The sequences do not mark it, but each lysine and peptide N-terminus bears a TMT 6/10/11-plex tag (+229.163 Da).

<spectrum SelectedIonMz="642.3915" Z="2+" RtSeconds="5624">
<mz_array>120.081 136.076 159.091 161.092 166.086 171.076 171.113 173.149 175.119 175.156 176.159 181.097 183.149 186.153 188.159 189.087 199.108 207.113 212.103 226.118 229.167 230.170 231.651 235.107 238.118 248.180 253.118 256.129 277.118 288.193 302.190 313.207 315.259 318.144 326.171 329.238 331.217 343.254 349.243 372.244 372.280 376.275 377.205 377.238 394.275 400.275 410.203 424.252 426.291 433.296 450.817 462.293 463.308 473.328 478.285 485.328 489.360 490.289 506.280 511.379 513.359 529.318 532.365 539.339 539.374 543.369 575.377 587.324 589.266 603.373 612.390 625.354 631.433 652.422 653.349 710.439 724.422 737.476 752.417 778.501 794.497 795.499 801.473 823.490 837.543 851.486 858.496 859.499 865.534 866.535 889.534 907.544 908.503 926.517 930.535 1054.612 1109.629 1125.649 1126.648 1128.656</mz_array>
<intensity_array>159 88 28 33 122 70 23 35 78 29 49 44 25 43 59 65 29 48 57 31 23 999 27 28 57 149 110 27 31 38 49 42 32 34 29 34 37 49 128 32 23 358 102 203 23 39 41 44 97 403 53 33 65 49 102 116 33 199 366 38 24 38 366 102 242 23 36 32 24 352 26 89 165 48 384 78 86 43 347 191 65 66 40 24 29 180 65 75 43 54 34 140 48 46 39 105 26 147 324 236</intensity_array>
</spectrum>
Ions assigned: 376.275 -> y1, 433.296 -> y2, 532.365 -> y3, 631.433 -> y4, 778.501 -> y5, 907.544 -> y6, 377.238 -> b1, 506.280 -> b2, 653.349 -> b3, 752.417 -> b4, 851.486 -> b5, 908.503 -> b6, 889.534 -> y6-H2O, 349.243 -> a1, 478.285 -> a2, 625.354 -> a3, 724.422 -> a4, 823.490 -> a5, 120.081 -> imm F, 230.170 -> intact tag
Sequence: FEFVVGK
How sure: confident
Calculated monoisotopic mass: 1282.7691 Da | Mass error: -0.5 ppm | Intensity explained: 48% | Backbone bonds with an ion: 6 of 6 | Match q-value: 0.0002 | From protein: non-specific serine/threonine protein kinase (fray, A0A126GUV7) | Position in protein: 631-637 | Measured neutral mass: 1282.768 Da

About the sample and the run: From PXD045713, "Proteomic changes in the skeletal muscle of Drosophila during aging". organism=Drosophila melanogaster. Conditions of this sample: run type: fraction series; strain: w1118; material: thorax (skeletal muscle), male; mixed conditions: age 1 week and 8 weeks; fraction: 9. Digested with trypsin. Instrument used: Orbitrap Fusion. Fragmentation used: HCD.